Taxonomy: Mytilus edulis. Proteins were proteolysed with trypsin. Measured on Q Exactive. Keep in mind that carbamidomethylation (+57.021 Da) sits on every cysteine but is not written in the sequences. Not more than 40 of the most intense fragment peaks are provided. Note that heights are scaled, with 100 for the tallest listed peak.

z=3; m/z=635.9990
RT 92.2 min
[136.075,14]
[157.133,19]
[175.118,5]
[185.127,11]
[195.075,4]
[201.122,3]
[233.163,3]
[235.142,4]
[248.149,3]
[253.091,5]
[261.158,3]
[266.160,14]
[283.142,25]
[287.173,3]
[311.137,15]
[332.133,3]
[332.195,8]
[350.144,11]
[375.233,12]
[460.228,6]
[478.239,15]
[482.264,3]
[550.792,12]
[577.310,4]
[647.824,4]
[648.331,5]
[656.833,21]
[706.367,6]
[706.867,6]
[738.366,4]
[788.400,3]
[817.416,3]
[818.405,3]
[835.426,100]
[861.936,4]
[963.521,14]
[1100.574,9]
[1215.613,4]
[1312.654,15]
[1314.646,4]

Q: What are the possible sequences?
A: ALFYVPDHKPTFDLSR (confidence 99%)

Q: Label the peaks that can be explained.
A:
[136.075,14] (imm Y)
[157.133,19] (a2)
[175.118,5] (y1)
[185.127,11] (b2)
[195.075,4] (?)
[201.122,3] (int. LS)
[233.163,3] (int. LF-CO)
[235.142,4] (?)
[248.149,3] (?)
[253.091,5] (int. DH)
[261.158,3] (int. LF)
[266.160,14] (int. HK)
[283.142,25] (int. FY-CO)
[287.173,3] (?)
[311.137,15] (int. FY)
[332.133,3] (?)
[332.195,8] (b3)
[350.144,11] (int. PDH)
[375.233,12] (y3)
[460.228,6] (?)
[478.239,15] (int. PDHK)
[482.264,3] (y8²⁺)
[550.792,12] (y9²⁺)
[577.310,4] (?)
[647.824,4] (y11-H2O²⁺)
[648.331,5] (y11-H2O²⁺ iso1)
[656.833,21] (y11²⁺)
[706.367,6] (y12²⁺)
[706.867,6] (y12²⁺ iso1)
[738.366,4] (?)
[788.400,3] (b7-H2O)
[817.416,3] (y7-H2O)
[818.405,3] (y7-NH3)
[835.426,100] (y7)
[861.936,4] (?)
[963.521,14] (y8)
[1100.574,9] (y9)
[1215.613,4] (y10)
[1312.654,15] (y11)
[1314.646,4] (?)

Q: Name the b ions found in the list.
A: b2 and b3.

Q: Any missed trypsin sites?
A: None.

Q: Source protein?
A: TRAP1 (MEDL_12079, A0A8S3QNR0), residues 362 to 377.